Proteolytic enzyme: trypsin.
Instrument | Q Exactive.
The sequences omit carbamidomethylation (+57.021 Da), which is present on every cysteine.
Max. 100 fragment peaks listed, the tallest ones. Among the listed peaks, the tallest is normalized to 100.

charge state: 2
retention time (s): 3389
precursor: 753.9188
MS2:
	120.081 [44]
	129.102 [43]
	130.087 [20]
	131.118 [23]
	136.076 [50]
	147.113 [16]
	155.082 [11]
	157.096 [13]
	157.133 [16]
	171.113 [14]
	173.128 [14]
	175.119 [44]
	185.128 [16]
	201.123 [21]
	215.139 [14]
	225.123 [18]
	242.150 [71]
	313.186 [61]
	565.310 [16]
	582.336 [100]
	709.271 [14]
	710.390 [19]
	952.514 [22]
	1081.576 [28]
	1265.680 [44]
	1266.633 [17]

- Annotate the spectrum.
  175.119 y1, 582.336 y5, 710.390 y6, 952.514 y8, 1081.576 y9, 1265.680 y11, 242.150 b2, 313.186 b3, 565.310 y5-NH3, 225.123 b2-NH3, 157.133 int. AI-CO, 185.128 int. AI

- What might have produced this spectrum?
  1) LQAIEEIQPPVNR - confident, 99%

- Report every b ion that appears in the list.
  b2 and b3.